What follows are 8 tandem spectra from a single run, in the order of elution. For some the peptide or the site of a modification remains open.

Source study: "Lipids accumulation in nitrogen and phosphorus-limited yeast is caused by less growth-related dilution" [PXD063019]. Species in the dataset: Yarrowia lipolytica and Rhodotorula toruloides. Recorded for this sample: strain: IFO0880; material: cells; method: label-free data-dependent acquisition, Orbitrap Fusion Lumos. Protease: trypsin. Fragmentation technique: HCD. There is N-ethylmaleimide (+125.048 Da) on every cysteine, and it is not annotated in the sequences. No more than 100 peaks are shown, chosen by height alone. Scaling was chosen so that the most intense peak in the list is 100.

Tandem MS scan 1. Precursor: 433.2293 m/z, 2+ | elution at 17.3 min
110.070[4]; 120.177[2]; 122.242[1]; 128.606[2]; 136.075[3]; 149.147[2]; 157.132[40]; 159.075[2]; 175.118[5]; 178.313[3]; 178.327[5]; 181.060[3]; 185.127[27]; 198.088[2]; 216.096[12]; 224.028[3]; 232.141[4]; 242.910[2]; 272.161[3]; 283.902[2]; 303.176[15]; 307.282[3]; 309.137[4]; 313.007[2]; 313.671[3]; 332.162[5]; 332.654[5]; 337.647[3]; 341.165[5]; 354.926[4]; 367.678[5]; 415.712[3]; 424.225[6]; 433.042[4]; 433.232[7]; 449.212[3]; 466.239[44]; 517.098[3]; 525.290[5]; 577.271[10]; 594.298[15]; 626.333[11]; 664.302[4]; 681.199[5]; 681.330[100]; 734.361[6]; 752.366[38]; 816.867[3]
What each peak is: {"175.118": "y1 +R", "232.141": "y2 +G", "303.176": "y3 +A", "466.239": "y4 +Y", "594.298": "y5 +Q", "681.330": "y6 +S", "341.165": "y6++", "752.366": "y7 +A", "185.127": "b2 +LA", "272.161": "b3 +S", "449.212": "y4-NH3", "577.271": "y5-NH3", "664.302": "y6-NH3", "332.162": "y6-H2O++", "332.654": "y6-NH3++", "734.361": "y7-H2O", "367.678": "y7-H2O++", "157.132": "a2", "424.225": "parent-H2O++", "159.075": "int(AS)", "198.088": "int(SQ-H2O)", "216.096": "int(SQ)", "136.075": "Y immonium"}
Shortlist:
#1 LASQYAGR: 0.99
Mass error: -1.5 ppm
Residues the ladder does not order: none

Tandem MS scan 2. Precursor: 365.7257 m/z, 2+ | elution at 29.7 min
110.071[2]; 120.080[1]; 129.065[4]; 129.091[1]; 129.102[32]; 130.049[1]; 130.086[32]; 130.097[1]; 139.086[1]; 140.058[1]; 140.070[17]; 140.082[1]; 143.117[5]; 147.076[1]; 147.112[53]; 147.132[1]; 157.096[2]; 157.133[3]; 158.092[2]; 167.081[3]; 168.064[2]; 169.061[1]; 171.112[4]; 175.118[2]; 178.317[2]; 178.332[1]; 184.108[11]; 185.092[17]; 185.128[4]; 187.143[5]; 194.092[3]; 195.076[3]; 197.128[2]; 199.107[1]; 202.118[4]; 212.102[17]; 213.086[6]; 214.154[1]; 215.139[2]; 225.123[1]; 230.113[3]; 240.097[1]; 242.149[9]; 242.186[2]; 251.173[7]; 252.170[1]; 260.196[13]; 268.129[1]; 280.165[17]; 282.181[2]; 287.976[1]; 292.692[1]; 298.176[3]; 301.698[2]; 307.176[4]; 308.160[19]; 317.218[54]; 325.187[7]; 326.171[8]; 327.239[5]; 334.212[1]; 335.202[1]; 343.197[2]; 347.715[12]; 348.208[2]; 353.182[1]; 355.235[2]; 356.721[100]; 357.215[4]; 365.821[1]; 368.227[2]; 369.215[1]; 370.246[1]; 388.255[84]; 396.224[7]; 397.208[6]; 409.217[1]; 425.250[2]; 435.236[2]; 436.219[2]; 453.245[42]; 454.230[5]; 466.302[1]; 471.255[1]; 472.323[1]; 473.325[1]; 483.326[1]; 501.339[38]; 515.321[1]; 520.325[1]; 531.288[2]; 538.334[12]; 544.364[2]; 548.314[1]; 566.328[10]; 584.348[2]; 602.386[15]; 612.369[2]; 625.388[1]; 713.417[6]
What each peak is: {"147.112": "y1 +K", "260.196": "y2 +L", "317.218": "y3 +G", "388.255": "y4 +A", "501.339": "y5 +L", "251.173": "y5++", "602.386": "y6 +T", "301.698": "y6++", "230.113": "b2 +QT", "343.197": "b3 +L", "471.255": "b5 +AG", "129.102": "y1-H2O", "130.086": "y1-NH3", "242.186": "y2-H2O", "370.246": "y4-H2O", "292.692": "y6-H2O++", "212.102": "b2-H2O", "213.086": "b2-NH3", "325.187": "b3-H2O", "326.171": "b3-NH3", "396.224": "b4-H2O", "397.208": "b4-NH3", "453.245": "b5-H2O", "454.230": "b5-NH3", "566.328": "b6-H2O", "202.118": "a2", "356.721": "parent-H2O++", "357.215": "parent-NH3++", "129.065": "int(AG)", "143.117": "int(GL-CO)", "157.133": "int(LA-CO)", "171.112": "int(GL)", "185.128": "int(LA)", "187.143": "int(TL-CO)", "197.128": "int(TL-H2O)", "215.139": "int(TL)", "242.149": "int(LAG)", "355.235": "int(LAGL)"}
Shortlist:
#1 QTLAGLK: 0.99
Mass error: -2.2 ppm
Residues the ladder does not order: none

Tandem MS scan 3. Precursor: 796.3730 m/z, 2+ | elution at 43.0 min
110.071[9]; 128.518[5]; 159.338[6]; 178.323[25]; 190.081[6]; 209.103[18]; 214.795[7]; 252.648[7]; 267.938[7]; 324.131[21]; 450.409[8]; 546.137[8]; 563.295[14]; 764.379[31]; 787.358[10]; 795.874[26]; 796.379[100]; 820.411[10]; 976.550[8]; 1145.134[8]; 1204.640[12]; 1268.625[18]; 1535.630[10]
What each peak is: {"1268.625": "y11", "209.103": "b2 +HA", "324.131": "b3 +D", "764.379": "parent-CH4SO++", "787.358": "parent-H2O++", "796.379": "parent++", "110.071": "H immonium"}
Shortlist:
#1 HADPSSYLLEQM[+15.9949]GK: 0.60

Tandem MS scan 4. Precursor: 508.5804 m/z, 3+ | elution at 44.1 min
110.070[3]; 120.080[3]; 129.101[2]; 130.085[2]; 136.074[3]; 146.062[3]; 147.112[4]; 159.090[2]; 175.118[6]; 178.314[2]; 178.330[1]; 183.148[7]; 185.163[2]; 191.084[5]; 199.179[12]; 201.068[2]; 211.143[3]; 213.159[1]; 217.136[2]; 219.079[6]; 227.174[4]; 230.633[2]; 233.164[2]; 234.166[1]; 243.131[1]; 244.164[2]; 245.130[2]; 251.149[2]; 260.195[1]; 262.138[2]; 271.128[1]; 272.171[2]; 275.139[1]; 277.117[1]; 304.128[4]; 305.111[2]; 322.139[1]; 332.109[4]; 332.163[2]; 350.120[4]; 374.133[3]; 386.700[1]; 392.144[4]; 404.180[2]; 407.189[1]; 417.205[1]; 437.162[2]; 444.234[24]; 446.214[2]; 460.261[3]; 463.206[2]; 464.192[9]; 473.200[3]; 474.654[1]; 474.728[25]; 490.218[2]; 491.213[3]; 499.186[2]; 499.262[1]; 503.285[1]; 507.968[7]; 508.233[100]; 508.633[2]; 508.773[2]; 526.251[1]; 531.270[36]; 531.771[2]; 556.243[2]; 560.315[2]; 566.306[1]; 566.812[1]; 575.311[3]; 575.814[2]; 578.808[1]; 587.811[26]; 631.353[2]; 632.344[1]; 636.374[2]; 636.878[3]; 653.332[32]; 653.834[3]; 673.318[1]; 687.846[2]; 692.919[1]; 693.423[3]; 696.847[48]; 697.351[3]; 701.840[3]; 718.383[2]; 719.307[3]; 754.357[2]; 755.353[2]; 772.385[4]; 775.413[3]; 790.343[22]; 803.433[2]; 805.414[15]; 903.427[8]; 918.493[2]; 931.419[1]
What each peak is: {"175.118": "y1 +R", "460.261": "y3 +RE", "230.633": "y3++", "446.214": "y8++", "474.728": "y9++ +G", "531.270": "y10++ +L", "587.811": "y11++ +L", "653.332": "y12++ +M", "696.847": "y13++ +S", "219.079": "b2 +MS", "350.120": "b3 +M", "463.206": "b4 +L", "578.808": "y11-H2O++", "687.846": "y13-H2O++", "201.068": "b2-H2O", "332.109": "b3-H2O", "191.084": "a2", "199.179": "int(LL-CO)", "217.136": "int(ML-CO)", "227.174": "int(LL)", "245.130": "int(ML)", "332.163": "int(SML)", "531.771": "y10++ isotope", "653.834": "y12++ isotope", "697.351": "y13++ isotope"}
Shortlist:
#1 MSMLLGSSAADRER: 0.99
Mass error: -2.5 ppm
Residues the ladder does not order: S7-D11, R12-E13

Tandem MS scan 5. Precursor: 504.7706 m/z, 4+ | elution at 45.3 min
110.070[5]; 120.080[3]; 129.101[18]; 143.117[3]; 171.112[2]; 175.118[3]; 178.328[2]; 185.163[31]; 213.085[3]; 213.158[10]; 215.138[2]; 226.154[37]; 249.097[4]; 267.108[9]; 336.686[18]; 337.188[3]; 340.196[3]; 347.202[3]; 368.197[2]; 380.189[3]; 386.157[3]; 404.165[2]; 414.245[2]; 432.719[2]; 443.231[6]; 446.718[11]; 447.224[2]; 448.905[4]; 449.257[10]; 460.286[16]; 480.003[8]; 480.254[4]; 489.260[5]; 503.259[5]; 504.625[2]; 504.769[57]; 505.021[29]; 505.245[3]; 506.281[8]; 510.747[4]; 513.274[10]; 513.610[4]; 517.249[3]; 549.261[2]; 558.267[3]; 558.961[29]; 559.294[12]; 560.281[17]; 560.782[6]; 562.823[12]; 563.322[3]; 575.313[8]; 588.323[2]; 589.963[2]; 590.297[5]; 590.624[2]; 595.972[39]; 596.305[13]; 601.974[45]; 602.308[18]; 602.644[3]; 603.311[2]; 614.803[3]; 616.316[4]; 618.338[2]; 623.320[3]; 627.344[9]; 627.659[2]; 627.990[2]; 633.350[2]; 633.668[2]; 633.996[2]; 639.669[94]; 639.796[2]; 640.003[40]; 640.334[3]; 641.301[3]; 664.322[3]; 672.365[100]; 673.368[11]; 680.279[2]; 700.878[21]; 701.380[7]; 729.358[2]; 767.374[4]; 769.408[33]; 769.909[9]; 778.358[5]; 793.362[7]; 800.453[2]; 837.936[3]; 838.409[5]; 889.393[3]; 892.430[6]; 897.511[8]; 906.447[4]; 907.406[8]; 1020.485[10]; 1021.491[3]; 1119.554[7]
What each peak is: {"175.118": "y1 +R", "347.202": "y3 +AT", "460.286": "y4 +L", "575.313": "y5 +D", "672.365": "y6 +P", "336.686": "y6++", "800.453": "y7 +K", "897.511": "y8 +P", "449.257": "y8++", "562.823": "y10++ +IN", "627.344": "y11++ +E", "700.878": "y12++ +F", "769.408": "y13++ +H", "513.274": "y13+++", "837.936": "y14++ +H", "558.961": "y14+++", "601.974": "y15+++ +E", "639.669": "y16+++ +L", "480.003": "y16++++", "213.158": "b2 +VL", "616.316": "b5 +EHH", "892.430": "b7 +FE", "446.718": "b7++", "1119.554": "b9 +IN", "560.281": "b9++", "448.905": "b11+++ +PK", "618.338": "y11-H2O++", "185.163": "a2", "588.323": "a5", "504.769": "parent++++", "213.085": "int(PD)", "226.154": "int(PK)", "249.097": "int(EH-H2O)", "267.108": "int(EH)", "340.196": "int(NPK)", "380.189": "int(LEH)", "386.157": "int(EHH-H2O)", "404.165": "int(EHH)", "517.249": "int(LEHH)", "110.070": "H immonium", "120.080": "F immonium", "337.188": "y6++ isotope", "480.254": "y16++++ isotope", "505.021": "parent++++ isotope", "513.610": "y13+++ isotope", "559.294": "y14+++ isotope", "560.782": "b9++ isotope", "563.322": "y10++ isotope", "602.308": "y15+++ isotope", "602.644": "y15+++ 2nd isotope", "640.003": "y16+++ isotope", "640.334": "y16+++ 2nd isotope", "673.368": "y6 isotope", "701.380": "y12++ isotope", "769.909": "y13++ isotope"}
Shortlist:
#1 VLEHHFEINPKPDLATR: 0.99
Mass error: -2.8 ppm
Residues the ladder does not order: I8-N9, A15-T16

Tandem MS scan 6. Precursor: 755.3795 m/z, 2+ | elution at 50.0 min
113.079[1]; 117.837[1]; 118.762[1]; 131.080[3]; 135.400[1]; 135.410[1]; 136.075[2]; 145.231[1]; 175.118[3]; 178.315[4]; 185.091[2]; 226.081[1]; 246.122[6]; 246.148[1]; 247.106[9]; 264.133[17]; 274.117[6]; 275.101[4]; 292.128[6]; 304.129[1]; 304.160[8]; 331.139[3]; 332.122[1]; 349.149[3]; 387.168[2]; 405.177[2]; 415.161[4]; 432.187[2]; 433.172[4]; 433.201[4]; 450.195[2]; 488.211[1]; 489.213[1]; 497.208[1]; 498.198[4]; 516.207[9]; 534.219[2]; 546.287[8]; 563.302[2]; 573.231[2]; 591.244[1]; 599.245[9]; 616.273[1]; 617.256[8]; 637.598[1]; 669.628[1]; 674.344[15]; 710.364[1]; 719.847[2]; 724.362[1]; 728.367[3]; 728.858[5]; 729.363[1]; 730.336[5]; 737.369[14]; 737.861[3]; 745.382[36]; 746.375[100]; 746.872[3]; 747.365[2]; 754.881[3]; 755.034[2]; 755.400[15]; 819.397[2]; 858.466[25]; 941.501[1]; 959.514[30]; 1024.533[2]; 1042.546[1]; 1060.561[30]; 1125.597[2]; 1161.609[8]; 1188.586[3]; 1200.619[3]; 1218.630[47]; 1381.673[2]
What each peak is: {"175.118": "y1 +R", "304.160": "y2 +E", "433.201": "y3 +E", "546.287": "y4 +I", "674.344": "y5 +Q", "745.382": "y6 +A", "858.466": "y7 +L", "959.514": "y8 +T", "1060.561": "y9 +T", "1161.609": "y10 +T", "1218.630": "y11 +G", "292.128": "b2 +QY", "349.149": "b3 +G", "450.195": "b4 +T", "941.501": "y8-H2O", "1042.546": "y9-H2O", "1200.619": "y11-H2O", "274.117": "b2-H2O", "275.101": "b2-NH3", "331.139": "b3-H2O", "332.122": "b3-NH3", "432.187": "b4-H2O", "433.172": "b4-NH3", "534.219": "b5-NH3", "747.365": "b7-H2O", "1188.586": "b11-H2O", "264.133": "a2", "746.375": "parent-H2O++", "136.075": "Y immonium", "746.872": "parent-H2O++ isotope"}
Shortlist:
#1 QYGTTTLAQIEER: 0.99
Mass error: -1.7 ppm
Residues the ladder does not order: Q1-Y2

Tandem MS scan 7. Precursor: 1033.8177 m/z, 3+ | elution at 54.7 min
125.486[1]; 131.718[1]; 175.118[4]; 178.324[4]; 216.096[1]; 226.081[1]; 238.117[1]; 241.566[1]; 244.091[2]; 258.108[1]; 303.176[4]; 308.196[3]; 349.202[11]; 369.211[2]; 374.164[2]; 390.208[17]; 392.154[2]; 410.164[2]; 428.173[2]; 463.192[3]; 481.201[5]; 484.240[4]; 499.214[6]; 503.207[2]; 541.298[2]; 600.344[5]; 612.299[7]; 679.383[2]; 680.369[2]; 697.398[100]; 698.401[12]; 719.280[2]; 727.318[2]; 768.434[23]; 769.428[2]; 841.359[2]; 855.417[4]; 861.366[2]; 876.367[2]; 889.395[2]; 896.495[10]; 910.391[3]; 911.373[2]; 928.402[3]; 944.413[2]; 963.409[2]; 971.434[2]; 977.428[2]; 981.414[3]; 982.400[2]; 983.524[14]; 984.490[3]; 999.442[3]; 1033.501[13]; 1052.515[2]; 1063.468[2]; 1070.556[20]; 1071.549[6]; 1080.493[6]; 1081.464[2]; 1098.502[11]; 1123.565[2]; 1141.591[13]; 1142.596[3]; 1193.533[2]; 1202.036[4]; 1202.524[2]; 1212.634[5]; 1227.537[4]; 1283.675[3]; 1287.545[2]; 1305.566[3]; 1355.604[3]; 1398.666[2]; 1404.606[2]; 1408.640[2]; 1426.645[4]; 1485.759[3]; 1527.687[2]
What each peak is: {"175.118": "y1 +R", "303.176": "y2 +Q", "390.208": "y3 +S", "600.344": "y5 +PL", "697.398": "y6 +P", "349.202": "y6++", "768.434": "y7 +A", "896.495": "y8 +Q", "983.524": "y9 +S", "1070.556": "y10 +S", "1141.591": "y11 +A", "1212.634": "y12 +A", "1283.675": "y13 +A", "244.091": "b2 +EN", "428.173": "b4 +PS", "499.214": "b5 +A", "612.299": "b6 +L", "727.318": "b7 +D", "841.359": "b8 +N", "928.402": "b9 +S", "999.442": "b10 +A", "1098.502": "b11 +V", "1227.537": "b12 +E", "1355.604": "b13 +Q", "1426.645": "b14 +A", "1527.687": "b15 +T", "679.383": "y6-H2O", "680.369": "y6-NH3", "1123.565": "y11-H2O", "226.081": "b2-H2O", "410.164": "b4-H2O", "481.201": "b5-H2O", "910.391": "b9-H2O", "911.373": "b9-NH3", "981.414": "b10-H2O", "982.400": "b10-NH3", "1080.493": "b11-H2O", "1081.464": "b11-NH3", "1408.640": "b14-H2O", "216.096": "a2", "971.434": "a10", "258.108": "int(EQ)", "308.196": "int(PPL)", "369.211": "int(PSAL)", "374.164": "int(ASSQ)", "484.240": "int(PSALD)", "698.401": "y6 isotope", "1142.596": "y11 isotope"}
Shortlist:
#1 ENPSALDNSAVEQATSSDAAASSQAPPLSQR: 0.99
Mass error: -2.4 ppm
Residues the ladder does not order: E1-N2, P3-S4, S16-D18, P27-L28

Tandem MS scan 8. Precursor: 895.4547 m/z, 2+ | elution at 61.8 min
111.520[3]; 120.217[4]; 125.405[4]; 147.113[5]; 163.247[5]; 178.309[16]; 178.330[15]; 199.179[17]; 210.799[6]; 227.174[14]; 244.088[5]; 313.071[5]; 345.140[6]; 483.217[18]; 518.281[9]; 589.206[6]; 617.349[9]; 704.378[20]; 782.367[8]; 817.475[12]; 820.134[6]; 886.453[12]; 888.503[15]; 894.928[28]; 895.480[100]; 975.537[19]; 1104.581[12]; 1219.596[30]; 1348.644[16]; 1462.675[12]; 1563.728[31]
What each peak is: {"147.113": "y1 +K", "518.281": "y4 +EEL", "617.349": "y5 +V", "704.378": "y6 +S", "817.475": "y7 +L", "888.503": "y8 +A", "975.537": "y9 +S", "1104.581": "y10 +E", "1219.596": "y11 +D", "1348.644": "y12 +E", "1462.675": "y13 +N", "1563.728": "y14 +T", "782.367": "y14++", "227.174": "b2 +IL", "199.179": "a2", "886.453": "parent-H2O++", "345.140": "int(TNE)"}
Shortlist:
#1 ILTNEDESALSVEELK: 0.99
Mass error: -2.5 ppm
Residues the ladder does not order: E13-L15